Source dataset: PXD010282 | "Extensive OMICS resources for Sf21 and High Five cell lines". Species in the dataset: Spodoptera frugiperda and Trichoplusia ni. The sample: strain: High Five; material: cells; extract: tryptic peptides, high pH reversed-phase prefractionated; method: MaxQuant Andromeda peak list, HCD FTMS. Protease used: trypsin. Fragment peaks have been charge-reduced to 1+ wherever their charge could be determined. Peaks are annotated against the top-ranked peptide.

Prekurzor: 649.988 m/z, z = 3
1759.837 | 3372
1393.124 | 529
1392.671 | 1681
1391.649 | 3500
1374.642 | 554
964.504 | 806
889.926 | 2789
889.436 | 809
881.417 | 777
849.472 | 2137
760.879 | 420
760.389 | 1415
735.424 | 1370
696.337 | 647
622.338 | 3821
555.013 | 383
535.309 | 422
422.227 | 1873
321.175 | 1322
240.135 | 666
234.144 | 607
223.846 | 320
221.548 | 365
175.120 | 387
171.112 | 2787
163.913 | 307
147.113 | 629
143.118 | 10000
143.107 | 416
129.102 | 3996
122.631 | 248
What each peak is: 147.113 is y1 +K | 234.144 is y2 +S | 321.175 is y3 +S | 422.227 is y4 +T | 535.309 is y5 +I | 622.338 is y6 +S | 735.424 is y7 +L | 849.472 is y8 +N | 964.504 is y9 +N[Deamidated] | 1391.649 is y13 | 696.337 is y13(2+) | 760.389 is y14(2+) +K | 889.436 is y16(2+) +EE | 171.112 is b2 +AV | 129.102 is y1-18 | 1374.642 is y13-17 | 1759.837 is y16-18 | 143.118 is a2
What it could be: {"AVEEKPSENN[Deamidated]NLSITSSK": 0.75, "AVEEKPSENNN[Deamidated]LSITSSK": 0.10, "AVEEKPSEN[Deamidated]NNLSITSSK": 0.10}
The site of the modification is ambiguous.
Measured neutral mass: 1946.942 Da